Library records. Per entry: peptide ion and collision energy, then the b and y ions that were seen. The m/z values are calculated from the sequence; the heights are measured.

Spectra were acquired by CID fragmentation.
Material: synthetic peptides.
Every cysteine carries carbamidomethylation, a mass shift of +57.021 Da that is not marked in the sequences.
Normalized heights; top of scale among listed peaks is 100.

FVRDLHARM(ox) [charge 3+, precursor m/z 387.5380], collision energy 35
166.053 = 1 <y1>
265.629 = 13 <y4 2+>
322.154 = 100 <y2>
393.191 = 12 <y3>
420.230 = 1 <b7 2+>
457.735 = 4 <y7 2+>
498.280 = 3 <b8 2+>
507.269 = 10 <y8 2+>
518.272 = 68 <b4>
530.250 = 2 <y4>
631.356 = 3 <b5>

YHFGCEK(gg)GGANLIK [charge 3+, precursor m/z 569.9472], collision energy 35
244.166 = 2 <y4 2+>
260.197 = 5 <y2>
301.130 = 50 <b2>
373.281 = 2 <y3>
397.650 = 3 <b6 2+>
448.198 = 16 <b3>
457.775 = 29 <y8 2+>
487.324 = 10 <y4>
505.219 = 11 <b4>
518.719 = 77 <b7 2+>
522.296 = 8 <y9 2+>
547.230 = 20 <b8 2+>
558.361 = 56 <y5>
602.311 = 6 <y10 2+>
611.259 = 2 <b10 2+>
615.382 = 22 <y6>
630.822 = 25 <y11 2+>
665.250 = 10 <b5>
668.280 = 7 <b11 2+>
672.404 = 100 <y7>
704.356 = 90 <y12 2+>
724.822 = 18 <b12 2+>
772.886 = 16 <y13 2+>
781.364 = 32 <b13 2+>
794.293 = 20 <b6>
914.542 = 5 <y8>

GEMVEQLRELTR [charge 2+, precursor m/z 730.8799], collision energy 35
276.167 = 4 <y2>
318.112 = 9 <b3>
389.251 = 20 <y3>
417.180 = 3 <b4>
458.272 = 29 <y7 2+>
518.293 = 16 <y4>
522.793 = 4 <y8 2+>
546.223 = 2 <b5>
572.328 = 3 <y9 2+>
637.848 = 100 <y10 2+>
643.824 = 5 <b11 2+>
674.281 = 11 <b6>
702.369 = 4 <y11 2+>
787.365 = 4 <b7>
915.537 = 2 <y7>
943.467 = 9 <b8>
1044.580 = 7 <y8>
1072.509 = 19 <b9>
1185.593 = 10 <b10>
1286.641 = 15 <b11>

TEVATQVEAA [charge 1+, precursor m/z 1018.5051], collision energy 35
502.251 = 2 <b5>
517.262 = 4 <y5>
618.309 = 6 <y6>
630.309 = 14 <b6>
689.346 = 4 <y7>
729.378 = 37 <b7>
788.415 = 6 <y8>
858.420 = 39 <b8>
929.457 = 100 <b9>

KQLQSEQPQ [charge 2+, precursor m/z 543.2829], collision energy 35
244.129 = 58 <y2>
257.161 = 1 <b2>
370.245 = 6 <b3>
372.188 = 14 <y3>
470.248 = 4 <b8 2+>
498.303 = 20 <b4>
501.230 = 2 <y4>
585.336 = 2 <b5>
588.262 = 14 <y5>
714.378 = 13 <b6>
716.321 = 7 <y6>
829.405 = 5 <y7>
842.437 = 100 <b7>

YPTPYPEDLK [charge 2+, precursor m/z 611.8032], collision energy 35
260.197 = 50 <y2>
261.123 = 19 <b2>
362.171 = 22 <b3>
375.224 = 4 <y3>
382.695 = 5 <y6 2+>
431.221 = 11 <y7 2+>
459.224 = 1 <b4>
481.745 = 36 <y8 2+>
504.266 = 1 <y4>
530.271 = 23 <y9 2+>
601.319 = 17 <y5>
622.287 = 3 <b5>
764.383 = 9 <y6>
848.383 = 4 <b7>
861.435 = 98 <y7>
962.483 = 33 <y8>
963.409 = 100 <b8>
1059.536 = 3 <y9>
1076.494 = 7 <b9>

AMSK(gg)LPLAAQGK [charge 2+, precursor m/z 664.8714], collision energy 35
204.134 = 2 <y2>
332.193 = 5 <y3>
403.230 = 11 <y4>
474.267 = 11 <y5>
499.279 = 1 <b9 2+>
520.317 = 11 <y9 2+>
532.255 = 9 <b4>
563.833 = 73 <y10 2+>
587.351 = 3 <y6>
591.819 = 3 <b11 2+>
629.353 = 6 <y11 2+>
645.339 = 56 <b5>
684.404 = 100 <y7>
742.392 = 2 <b6>
797.488 = 39 <y8>
855.476 = 7 <b7>
926.513 = 9 <b8>
997.550 = 6 <b9>
1039.626 = 3 <y9>
1125.609 = 7 <b10>
1126.658 = 7 <y10>
1182.630 = 2 <b11>

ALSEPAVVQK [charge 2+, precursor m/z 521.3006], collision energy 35
185.128 = 20 <b2>
272.160 = 8 <b3>
275.171 = 5 <y2>
321.203 = 13 <y6 2+>
374.240 = 18 <y3>
401.203 = 23 <b4>
429.240 = 26 <y8 2+>
473.308 = 3 <y4>
485.782 = 6 <y9 2+>
544.345 = 2 <y5>
569.293 = 1 <b6>
641.398 = 100 <y6>
668.361 = 12 <b7>
767.430 = 5 <b8>
770.441 = 12 <y7>
857.473 = 91 <y8>
895.488 = 6 <b9>

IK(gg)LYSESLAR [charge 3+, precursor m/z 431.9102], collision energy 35
175.119 = 6 <y1>
180.124 = 2 <y3 2+>
223.640 = 16 <y4 2+>
246.156 = 49 <y2>
288.161 = 6 <y5 2+>
316.692 = 5 <b4 2+>
331.677 = 13 <y6 2+>
356.229 = 11 <b2>
359.240 = 35 <y3>
360.208 = 18 <b5 2+>
413.209 = 39 <y7 2+>
424.729 = 8 <b6 2+>
446.272 = 100 <y4>
468.245 = 29 <b7 2+>
469.313 = 14 <b3>
524.787 = 12 <b8 2+>
560.306 = 6 <b9 2+>
575.315 = 14 <y5>
590.820 = 8 <y9 2+>
632.377 = 25 <b4>
662.347 = 4 <y6>
719.409 = 13 <b5>
848.451 = 10 <b6>
935.483 = 3 <b7>

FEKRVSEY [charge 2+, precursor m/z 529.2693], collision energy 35
182.081 = 18 <y1>
277.118 = 34 <b2>
281.161 = 2 <b4 2+>
311.124 = 4 <y2>
330.695 = 1 <b5 2+>
374.211 = 6 <b6 2+>
391.214 = 98 <y6 2+>
398.156 = 9 <y3>
438.732 = 88 <b7 2+>
455.735 = 26 <y7 2+>
497.224 = 9 <y4>
561.314 = 16 <b4>
653.325 = 32 <y5>
660.383 = 23 <b5>
747.415 = 18 <b6>
781.420 = 100 <y6>
876.457 = 28 <b7>
910.463 = 9 <y7>

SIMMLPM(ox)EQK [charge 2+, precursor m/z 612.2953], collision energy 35
201.123 = 5 <b2>
332.164 = 14 <b3>
404.214 = 2 <y3>
463.204 = 14 <b4>
512.237 = 61 <y8 2+>
568.779 = 1 <y9 2+>
576.288 = 41 <b5>
648.302 = 100 <y5>
761.386 = 36 <y6>
820.377 = 2 <b7>
892.427 = 26 <y7>
949.419 = 2 <b8>
1023.467 = 25 <y8>
1077.478 = 4 <b9>

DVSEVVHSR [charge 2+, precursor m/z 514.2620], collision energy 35
175.119 = 3 <y1>
215.103 = 14 <b2>
262.151 = 16 <y2>
299.177 = 7 <y5 2+>
302.135 = 5 <b3>
363.698 = 5 <y6 2+>
399.210 = 47 <y3>
407.214 = 100 <y7 2+>
431.177 = 12 <b4>
456.749 = 25 <y8 2+>
498.278 = 63 <y4>
530.246 = 11 <b5>
597.347 = 40 <y5>
629.314 = 5 <b6>
726.389 = 15 <y6>
766.373 = 10 <b7>
813.421 = 55 <y7>
853.405 = 2 <b8>

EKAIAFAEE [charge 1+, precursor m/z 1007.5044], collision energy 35
329.182 = 4 <b3>
348.140 = 2 <y3>
442.266 = 7 <b4>
495.209 = 18 <y4>
513.303 = 14 <b5>
566.246 = 12 <y5>
660.372 = 32 <b6>
679.330 = 9 <y6>
731.409 = 45 <b7>
750.367 = 9 <y7>
860.451 = 100 <b8>
878.462 = 12 <y8>

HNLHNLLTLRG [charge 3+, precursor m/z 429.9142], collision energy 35
183.100 = 1 <b3 2+>
252.109 = 15 <b2>
308.651 = 100 <b5 2+>
345.224 = 8 <y3>
365.193 = 69 <b3>
393.745 = 4 <y7 2+>
421.735 = 11 <b7 2+>
446.272 = 63 <y4>
462.275 = 4 <y8 2+>
472.259 = 3 <b8 2+>
502.252 = 16 <b4>
518.817 = 4 <y9 2+>
559.356 = 70 <y5>
575.838 = 8 <y10 2+>
616.295 = 6 <b5>
672.440 = 13 <y6>
729.379 = 3 <b6>
786.483 = 5 <y7>